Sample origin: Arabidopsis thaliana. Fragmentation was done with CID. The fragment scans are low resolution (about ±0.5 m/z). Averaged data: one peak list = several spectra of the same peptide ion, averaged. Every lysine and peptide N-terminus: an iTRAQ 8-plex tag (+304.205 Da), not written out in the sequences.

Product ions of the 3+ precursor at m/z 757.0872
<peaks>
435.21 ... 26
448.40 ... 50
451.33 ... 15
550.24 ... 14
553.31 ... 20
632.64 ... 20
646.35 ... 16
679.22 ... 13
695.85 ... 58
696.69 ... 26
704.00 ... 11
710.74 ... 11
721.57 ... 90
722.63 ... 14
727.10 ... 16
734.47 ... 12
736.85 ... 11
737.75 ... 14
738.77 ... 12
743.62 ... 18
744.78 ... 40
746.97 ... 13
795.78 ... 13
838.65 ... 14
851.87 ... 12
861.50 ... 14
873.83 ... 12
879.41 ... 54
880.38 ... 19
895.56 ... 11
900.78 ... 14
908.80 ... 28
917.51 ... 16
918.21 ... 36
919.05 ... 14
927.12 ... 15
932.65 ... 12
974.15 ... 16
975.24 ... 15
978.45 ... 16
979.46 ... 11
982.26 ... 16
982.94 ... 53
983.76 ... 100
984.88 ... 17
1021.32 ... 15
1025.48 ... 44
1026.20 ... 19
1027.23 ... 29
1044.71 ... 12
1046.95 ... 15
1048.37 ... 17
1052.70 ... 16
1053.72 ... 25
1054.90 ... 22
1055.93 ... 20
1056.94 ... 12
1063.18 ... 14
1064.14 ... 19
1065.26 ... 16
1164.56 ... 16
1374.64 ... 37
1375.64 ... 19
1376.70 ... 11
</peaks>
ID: TGKPIWVISEDMER - near certain, 99%
Modifications: only the fixed ones
Formula: C87[13C]14H165N25[15N]2O29S
Calculated monoisotopic mass: 2268.2398 Da
Intensity explained: 37%
Bonds covered: 10 of 13
Organism: Arabidopsis thaliana
Residues the ladder does not order: G2-K3, P4-I5, I8-S9
Interpreted peaks:
<peaks>
435.21 ... 26 (y_3)
448.40 ... 50 (b_3^2)
451.33 ... 15 (unknown)
550.24 ... 14 (y_4)
553.31 ... 20 (unknown)
632.64 ... 20 (unknown)
646.35 ... 16 (unknown)
679.22 ... 13 (y_5)
695.85 ... 58 (b_7^2)
696.69 ... 26 (unknown)
704.00 ... 11 (unknown)
710.74 ... 11 (unknown)
721.57 ... 90 (unknown)
722.63 ... 14 (unknown)
727.10 ... 16 (unknown)
734.47 ... 12 (unknown)
736.85 ... 11 (unknown)
737.75 ... 14 (unknown)
738.77 ... 12 (unknown)
743.62 ... 18 (b_8-H2O^2)
744.78 ... 40 (unknown)
746.97 ... 13 (unknown)
795.78 ... 13 (unknown)
838.65 ... 14 (unknown)
851.87 ... 12 (unknown)
861.50 ... 14 (unknown)
873.83 ... 12 (unknown)
879.41 ... 54 (y_7)
880.38 ... 19 (y_7+i)
895.56 ... 11 (b_3)
900.78 ... 14 (unknown)
908.80 ... 28 (unknown)
917.51 ... 16 (unknown)
918.21 ... 36 (b_11^2)
919.05 ... 14 (unknown)
927.12 ... 15 (unknown)
932.65 ... 12 (y_13^2)
974.15 ... 16 (unknown)
975.24 ... 15 (unknown)
978.45 ... 16 (y_8)
979.46 ... 11 (y_8+i)
982.26 ... 16 (unknown)
982.94 ... 53 (unknown)
983.76 ... 100 (b_12^2)
984.88 ... 17 (unknown)
1021.32 ... 15 (unknown)
1025.48 ... 44 (unknown)
1026.20 ... 19 (unknown)
1027.23 ... 29 (unknown)
1044.71 ... 12 (unknown)
1046.95 ... 15 (unknown)
1048.37 ... 17 (b_13^2)
1052.70 ... 16 (unknown)
1053.72 ... 25 (unknown)
1054.90 ... 22 (unknown)
1055.93 ... 20 (unknown)
1056.94 ... 12 (unknown)
1063.18 ... 14 (unknown)
1064.14 ... 19 (unknown)
1065.26 ... 16 (unknown)
1164.56 ... 16 (y_9)
1374.64 ... 37 (y_11)
1375.64 ... 19 (y_11+i)
1376.70 ... 11 (unknown)
</peaks>